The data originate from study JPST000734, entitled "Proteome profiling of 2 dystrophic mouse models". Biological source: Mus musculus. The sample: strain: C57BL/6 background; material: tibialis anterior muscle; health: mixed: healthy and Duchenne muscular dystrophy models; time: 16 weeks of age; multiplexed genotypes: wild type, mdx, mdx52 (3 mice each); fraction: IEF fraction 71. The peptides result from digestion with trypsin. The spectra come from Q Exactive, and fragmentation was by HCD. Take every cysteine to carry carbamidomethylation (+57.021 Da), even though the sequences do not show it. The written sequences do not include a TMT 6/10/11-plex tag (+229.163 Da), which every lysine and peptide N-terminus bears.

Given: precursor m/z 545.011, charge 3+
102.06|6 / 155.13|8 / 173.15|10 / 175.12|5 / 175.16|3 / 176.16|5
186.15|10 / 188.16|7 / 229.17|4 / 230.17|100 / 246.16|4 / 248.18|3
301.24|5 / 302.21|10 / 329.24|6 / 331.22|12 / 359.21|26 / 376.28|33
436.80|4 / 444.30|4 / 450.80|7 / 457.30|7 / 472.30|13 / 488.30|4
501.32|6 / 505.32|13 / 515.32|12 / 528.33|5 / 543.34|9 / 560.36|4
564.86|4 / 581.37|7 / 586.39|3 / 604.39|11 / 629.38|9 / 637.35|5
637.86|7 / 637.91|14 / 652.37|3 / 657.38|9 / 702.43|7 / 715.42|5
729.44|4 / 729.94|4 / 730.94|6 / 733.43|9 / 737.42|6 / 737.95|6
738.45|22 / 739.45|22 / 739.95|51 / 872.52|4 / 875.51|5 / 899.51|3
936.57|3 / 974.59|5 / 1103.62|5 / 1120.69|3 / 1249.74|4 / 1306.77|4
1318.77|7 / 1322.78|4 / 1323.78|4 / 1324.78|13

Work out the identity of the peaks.
376.28 → y1+ +K
505.32 → y2+ +E
604.39 → y3+ +V
733.43 → y4+ +E
581.37 → y6++ +AK
637.91 → y7++ +L
359.21 → b1+ +E
472.30 → b2+ +L
543.34 → b3+ +A
450.80 → b4++ +K
515.32 → b5++ +E
564.86 → b6++ +V
629.38 → b7++ +E
715.42 → y4-H2O+
331.22 → a1+
444.30 → a2+
102.06 → imm E
230.17 → cleaved tag

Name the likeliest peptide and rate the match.
ELAKEVEK, firm, 99%
Looks chimeric with: VQAELEEARK, 3+, precursor 544.32. Ions: b2+ 457.30, b3+ 528.33, b4+ 657.38, b6+ 899.51, y6+ 974.59, y7+ 1103.62